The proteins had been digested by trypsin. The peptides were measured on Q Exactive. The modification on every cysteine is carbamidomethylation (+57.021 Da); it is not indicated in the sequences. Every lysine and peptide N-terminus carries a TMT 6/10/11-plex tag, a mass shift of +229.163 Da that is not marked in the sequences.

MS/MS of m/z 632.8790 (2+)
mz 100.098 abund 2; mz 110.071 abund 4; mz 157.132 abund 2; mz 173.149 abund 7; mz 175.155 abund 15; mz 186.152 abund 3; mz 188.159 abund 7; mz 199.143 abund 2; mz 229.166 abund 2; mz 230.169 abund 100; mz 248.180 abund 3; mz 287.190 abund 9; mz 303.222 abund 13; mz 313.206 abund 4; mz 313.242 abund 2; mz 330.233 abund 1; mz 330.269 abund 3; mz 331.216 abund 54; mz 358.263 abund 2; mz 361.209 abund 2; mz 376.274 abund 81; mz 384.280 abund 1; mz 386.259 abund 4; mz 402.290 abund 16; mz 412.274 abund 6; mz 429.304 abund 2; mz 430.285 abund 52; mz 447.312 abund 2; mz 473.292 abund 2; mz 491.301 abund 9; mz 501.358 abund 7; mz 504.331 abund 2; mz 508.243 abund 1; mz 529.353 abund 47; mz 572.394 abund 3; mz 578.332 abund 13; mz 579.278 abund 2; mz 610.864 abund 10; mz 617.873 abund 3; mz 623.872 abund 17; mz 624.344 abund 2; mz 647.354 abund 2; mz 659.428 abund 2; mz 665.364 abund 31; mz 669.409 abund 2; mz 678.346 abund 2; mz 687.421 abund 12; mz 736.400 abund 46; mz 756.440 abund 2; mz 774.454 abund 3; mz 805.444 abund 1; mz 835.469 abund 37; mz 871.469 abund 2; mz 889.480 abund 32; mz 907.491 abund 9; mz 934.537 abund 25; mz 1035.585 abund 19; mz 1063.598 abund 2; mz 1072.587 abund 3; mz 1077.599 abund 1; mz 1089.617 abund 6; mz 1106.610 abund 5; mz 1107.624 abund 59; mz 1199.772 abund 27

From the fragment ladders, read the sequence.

Precursor at m/z 632.8790 and 2+, hence neutral mass 1263.743 Da.

y series, read from the C-terminus, beginning at water plus a proton (19.018):
y1 376.274: +357.256 = K(+229.16)
y2 491.301: +115.027 = D
y3 578.332: +87.031 = S
y4 665.364: +87.032 = S
y5 736.400: +71.036 = A
y6 835.469: +99.069 = V
y7 934.537: +99.068 = V
Delta mass, final y ion to intact peptide (MH+): 330.21 = T with the terminal +229.16

b ladder, read from the N-terminal end, beginning with a proton (1.007):
b1 331.216: +330.209 = T with the terminal +229.16
b2 430.285: +99.069 = V
b3 529.353: +99.068 = V
b5 687.421: +158.068 = possibly A + S, or G + T
b6 774.454: +87.033 = S
b7 889.480: +115.026 = D
End of the b ladder to MH+ - H2O: 357.26 = K(+229.16)

TVVASSDK matches; calculated mass 1263.744 Da.

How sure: 99%
Fragment ions: internal VV at 199.143; intact tag at 230.169; a1 at 303.222; b1 at 331.216; y1-H2O at 358.263; y1 at 376.274; a2 at 402.290; b2-H2O at 412.274; b2 at 430.285; y2-H2O at 473.292; y2 at 491.301; a3 at 501.358; b3 at 529.353; y3 at 578.332; parent-H2O++ at 623.872; y4-H2O at 647.354; a5 at 659.428; y4 at 665.364; b5-H2O at 669.409; b5 at 687.421; y5 at 736.400; b6-H2O at 756.440; b6 at 774.454; y6 at 835.469; b7-H2O at 871.469; b7 at 889.480; y7 at 934.537